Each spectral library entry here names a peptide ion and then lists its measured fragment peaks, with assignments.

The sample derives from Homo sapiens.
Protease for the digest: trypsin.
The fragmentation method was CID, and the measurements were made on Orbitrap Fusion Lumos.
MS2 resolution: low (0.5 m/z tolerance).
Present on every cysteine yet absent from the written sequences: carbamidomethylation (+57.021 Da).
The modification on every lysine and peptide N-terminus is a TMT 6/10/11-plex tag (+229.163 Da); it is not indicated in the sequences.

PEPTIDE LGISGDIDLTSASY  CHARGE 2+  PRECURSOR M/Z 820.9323
269.1; 5 y2
322.2; 3 y3-H2O
427.2; 5 y4
510.2; 2 y5-H2O
513.5; 5 b3
528.2; 8 y5
557.3; 6
599.0; 2
600.7; 3
607.8; 26
633.3; 33
634.4; 3
641.3; 2 y6
642.3; 12
651.3; 2
668.9; 5
677.9; 98
678.8; 2
686.9; 27
712.4; 4
716.5; 5
721.4; 12
730.4; 100
731.1; 6
756.4; 7 y7
772.5; 3 b6
788.9; 2
802.9; 20
807.0; 4
812.0; 25 prec-H2O 2+
813.0; 3
869.3; 2
885.6; 13 b7
1000.6; 6 b8
1113.7; 22 b9
1128.5; 4 y11
1214.7; 23 b10
1215.6; 2 b10 iso1
1301.9; 5 b11
1372.8; 11 b12
ID confidence: near certain